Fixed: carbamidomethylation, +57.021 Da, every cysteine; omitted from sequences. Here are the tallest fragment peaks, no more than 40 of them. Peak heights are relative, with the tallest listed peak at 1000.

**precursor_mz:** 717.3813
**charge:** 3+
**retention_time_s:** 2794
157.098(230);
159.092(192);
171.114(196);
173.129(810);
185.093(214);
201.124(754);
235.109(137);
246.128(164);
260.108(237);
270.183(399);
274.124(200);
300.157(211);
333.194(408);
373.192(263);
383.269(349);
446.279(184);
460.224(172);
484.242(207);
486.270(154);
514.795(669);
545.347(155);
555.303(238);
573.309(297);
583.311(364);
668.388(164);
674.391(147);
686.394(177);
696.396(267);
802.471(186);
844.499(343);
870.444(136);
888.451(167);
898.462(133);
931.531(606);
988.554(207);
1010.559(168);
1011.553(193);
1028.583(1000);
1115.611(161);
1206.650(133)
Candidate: TVVCLISDFSPSGLEVIWK
ID confidence: 0.99
PTMs: only the fixed ones
Molecular formula: C99H156N22O29S
Calculated monoisotopic mass: 2149.1129 Da
Explained intensity: 82%
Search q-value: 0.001
Observed mass: 2149.122 Da
Cleavage: one end was not made by the enzyme
Assignments: 1028.583: y9+; 173.129: a2+; 201.124: b2+; 514.795: y9++; 931.531: y8+; 333.194: y2+; 583.311: internal PSGLEV; 844.499: y7+; 573.309: b5+; 373.192: internal VCL; 555.303: b5-H2O+; 260.108: internal VC; 157.098: internal SP-CO; 185.093: internal SP; 300.157: internal GLE; 484.242: internal PSGLE; 274.124: internal CL; 171.114: internal GL; 1011.553: y9-NH3+; 159.092: immonium W; 446.279: y3+; 686.394: b6+; 460.224: b4+; 888.451: b8+; 246.128: internal CL-CO; 668.388: b6-H2O+; 1115.611: y10+; 545.347: y4+; 674.391: y5+; 235.109: internal FS; 870.444: b8-H2O+

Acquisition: The sample derives from Equus caballus. Sample conditions: material: airway mucus from bronchoalveolar lavage fluid; extract: Alcian Blue precipitated mucus pellet, FASP tryptic digest. Protease: trypsin. Setup: Q Exactive HF, HCD.